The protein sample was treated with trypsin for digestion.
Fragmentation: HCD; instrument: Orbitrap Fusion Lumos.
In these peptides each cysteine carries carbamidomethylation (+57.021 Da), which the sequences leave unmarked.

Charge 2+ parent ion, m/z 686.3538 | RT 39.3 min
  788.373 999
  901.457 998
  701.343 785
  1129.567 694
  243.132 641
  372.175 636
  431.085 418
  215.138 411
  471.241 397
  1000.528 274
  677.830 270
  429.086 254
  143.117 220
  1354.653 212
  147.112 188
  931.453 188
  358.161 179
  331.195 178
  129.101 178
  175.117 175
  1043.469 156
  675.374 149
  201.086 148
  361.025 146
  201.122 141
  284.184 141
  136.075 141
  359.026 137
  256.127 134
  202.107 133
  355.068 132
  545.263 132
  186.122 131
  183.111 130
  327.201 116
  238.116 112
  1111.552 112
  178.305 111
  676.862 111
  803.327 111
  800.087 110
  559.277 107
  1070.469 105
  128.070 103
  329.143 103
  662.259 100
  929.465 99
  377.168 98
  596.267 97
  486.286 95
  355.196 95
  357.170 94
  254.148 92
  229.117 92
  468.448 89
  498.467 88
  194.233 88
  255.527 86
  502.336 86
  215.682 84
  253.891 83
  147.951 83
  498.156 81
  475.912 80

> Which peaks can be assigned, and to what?
129.101 [y1-18], 147.112 [y1], 183.111 [internal LS-18], 201.122 [internal LS], 215.138 [a2], 229.117 [internal EV], 243.132 [b2], 329.143 [internal GSPS], 331.195 [y3], 358.161 [internal EEV], 372.175 [b3], 471.241 [b4], 677.830 [prec-17^2], 701.343 [y7], 788.373 [y8], 901.457 [y9], 1000.528 [y10], 1111.552 [y11-18], 1129.567 [y11]

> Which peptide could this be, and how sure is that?
IEEVLSPEGSPSK, probability 99%

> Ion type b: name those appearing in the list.
b2, b3 and b4.

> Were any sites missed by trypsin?
There are none.

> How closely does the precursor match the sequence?
We calculate m/z 686.3537, so the error is +0.1 ppm.

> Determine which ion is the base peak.
The ion observed at m/z 788.373 is y8. It represents the last 8 residues (SPEGSPSK), charge 1+.